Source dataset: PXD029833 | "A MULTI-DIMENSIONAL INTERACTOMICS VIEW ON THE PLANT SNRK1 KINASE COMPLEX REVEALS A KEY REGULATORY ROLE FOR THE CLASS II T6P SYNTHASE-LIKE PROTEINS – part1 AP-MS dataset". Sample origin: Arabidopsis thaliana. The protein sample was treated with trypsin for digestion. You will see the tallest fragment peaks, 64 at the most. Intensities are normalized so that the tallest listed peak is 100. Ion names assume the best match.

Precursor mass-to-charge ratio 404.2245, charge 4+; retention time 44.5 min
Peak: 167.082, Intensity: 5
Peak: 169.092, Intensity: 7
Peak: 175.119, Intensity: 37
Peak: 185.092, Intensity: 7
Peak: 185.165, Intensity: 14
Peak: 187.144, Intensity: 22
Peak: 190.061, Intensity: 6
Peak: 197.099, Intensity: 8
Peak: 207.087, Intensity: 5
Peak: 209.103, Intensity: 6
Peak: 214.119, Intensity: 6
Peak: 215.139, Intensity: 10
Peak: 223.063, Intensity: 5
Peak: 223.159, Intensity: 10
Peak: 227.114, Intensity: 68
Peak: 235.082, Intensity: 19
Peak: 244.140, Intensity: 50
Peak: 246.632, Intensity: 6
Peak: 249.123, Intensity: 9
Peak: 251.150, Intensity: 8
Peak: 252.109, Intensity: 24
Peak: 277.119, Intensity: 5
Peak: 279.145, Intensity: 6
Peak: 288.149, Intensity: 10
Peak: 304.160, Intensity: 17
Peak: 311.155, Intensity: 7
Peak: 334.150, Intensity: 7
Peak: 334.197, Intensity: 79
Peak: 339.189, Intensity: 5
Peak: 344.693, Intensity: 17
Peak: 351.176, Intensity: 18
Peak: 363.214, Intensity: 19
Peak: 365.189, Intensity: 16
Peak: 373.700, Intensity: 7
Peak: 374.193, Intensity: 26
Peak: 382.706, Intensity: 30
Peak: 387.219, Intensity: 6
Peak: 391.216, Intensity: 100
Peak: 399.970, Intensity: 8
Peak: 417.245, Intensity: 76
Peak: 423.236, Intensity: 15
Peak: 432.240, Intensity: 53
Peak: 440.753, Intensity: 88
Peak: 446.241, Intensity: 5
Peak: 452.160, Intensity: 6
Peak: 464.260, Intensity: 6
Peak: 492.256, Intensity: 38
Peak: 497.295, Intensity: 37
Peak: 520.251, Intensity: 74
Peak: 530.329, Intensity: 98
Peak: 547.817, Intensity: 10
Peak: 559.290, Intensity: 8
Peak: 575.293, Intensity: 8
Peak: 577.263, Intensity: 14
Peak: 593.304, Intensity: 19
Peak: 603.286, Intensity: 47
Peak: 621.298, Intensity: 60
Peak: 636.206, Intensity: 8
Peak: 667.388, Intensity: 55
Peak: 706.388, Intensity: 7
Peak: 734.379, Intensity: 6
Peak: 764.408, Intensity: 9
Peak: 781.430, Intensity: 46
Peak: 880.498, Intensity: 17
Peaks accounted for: 175.12 -> y1; 304.16 -> y2; 417.25 -> y3; 530.33 -> y4; 667.39 -> y5; 334.20 -> y5(2+); 781.43 -> y6; 880.50 -> y7; 440.75 -> y7(2+); 497.30 -> y8(2+); 547.82 -> y9(2+); 244.14 -> b2; 520.25 -> b4; 621.30 -> b5; 311.16 -> b5(2+); 734.38 -> b6; 764.41 -> y6-NH3; 382.71 -> y6-NH3(2+); 432.24 -> y7-NH3(2+); 227.11 -> b2-NH3; 603.29 -> b5-H2O; 363.21 -> a3; 492.26 -> a4; 593.30 -> a5; 706.39 -> a6; 399.97 -> precursor-NH3(4+); 187.14 -> int(TL-CO); 214.12 -> int(VN); 215.14 -> int(TL); 249.12 -> int(FE-CO); 251.15 -> int(HL); 252.11 -> int(NH); 277.12 -> int(FE); 351.18 -> int(VNH); 464.26 -> int(LVNH)
Rank 1: SRFETLVNHLIER, 0.99
Modified residues: none | Formula: C71H116N22O21 | Cleavages seen: 10 of 12 | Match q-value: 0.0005 | Neutral mass: 1612.869 Da | Order not fixed by the main ion series: S1-R2, F3-E4